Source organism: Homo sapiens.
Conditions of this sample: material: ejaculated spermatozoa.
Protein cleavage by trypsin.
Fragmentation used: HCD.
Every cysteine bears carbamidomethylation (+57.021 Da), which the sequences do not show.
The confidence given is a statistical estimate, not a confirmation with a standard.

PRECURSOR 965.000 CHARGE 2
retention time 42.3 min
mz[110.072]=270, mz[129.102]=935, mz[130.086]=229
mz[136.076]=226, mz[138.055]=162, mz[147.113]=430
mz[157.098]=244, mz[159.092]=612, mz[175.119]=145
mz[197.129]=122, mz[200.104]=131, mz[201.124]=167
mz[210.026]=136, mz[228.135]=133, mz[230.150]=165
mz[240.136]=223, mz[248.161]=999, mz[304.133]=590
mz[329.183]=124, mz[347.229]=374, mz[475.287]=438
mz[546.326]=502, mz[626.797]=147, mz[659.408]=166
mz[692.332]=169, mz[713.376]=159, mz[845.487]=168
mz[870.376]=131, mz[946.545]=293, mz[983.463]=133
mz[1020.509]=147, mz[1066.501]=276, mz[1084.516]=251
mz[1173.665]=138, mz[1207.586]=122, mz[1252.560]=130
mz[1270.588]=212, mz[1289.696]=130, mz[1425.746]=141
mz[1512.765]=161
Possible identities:
1) GVM(+15.99)LSHDNITWIAGAVTK, 99%
PTMs: oxidation on M3 | Molecular formula: C85H137N23O26S | Intensity explained: 89% | Measured neutral mass: 1927.985 Da | Residues the ladder does not order: G1-V2, H6-D7, G14-A15
Assigned peaks:
mz[110.072]=270 <imm H>, mz[129.102]=935 <a2>, mz[130.086]=229 <y1-NH3>
mz[136.076]=226 <none>, mz[138.055]=162 <none>, mz[147.113]=430 <y1>
mz[157.098]=244 <b2>, mz[159.092]=612 <imm W>, mz[175.119]=145 <none>
mz[197.129]=122 <none>, mz[200.104]=131 <int(AGA)>, mz[201.124]=167 <int(LS)>
mz[210.026]=136 <none>, mz[228.135]=133 <int(NI)>, mz[230.150]=165 <y2-H2O>
mz[240.136]=223 <b3-CH4SO>, mz[248.161]=999 <y2>, mz[304.133]=590 <b3>
mz[329.183]=124 <int(NIT)>, mz[347.229]=374 <y3>, mz[475.287]=438 <y5>
mz[546.326]=502 <y6>, mz[626.797]=147 <b11-H2O^2>, mz[659.408]=166 <y7>
mz[692.332]=169 <b12^2>, mz[713.376]=159 <y13^2>, mz[845.487]=168 <y8>
mz[870.376]=131 <b8>, mz[946.545]=293 <y9>, mz[983.463]=133 <b9>
mz[1020.509]=147 <b10-CH4SO>, mz[1066.501]=276 <b10-H2O>, mz[1084.516]=251 <b10>
mz[1173.665]=138 <y11>, mz[1207.586]=122 <none>, mz[1252.560]=130 <none>
mz[1270.588]=212 <b11>, mz[1289.696]=130 <none>, mz[1425.746]=141 <y13>
mz[1512.765]=161 <y14>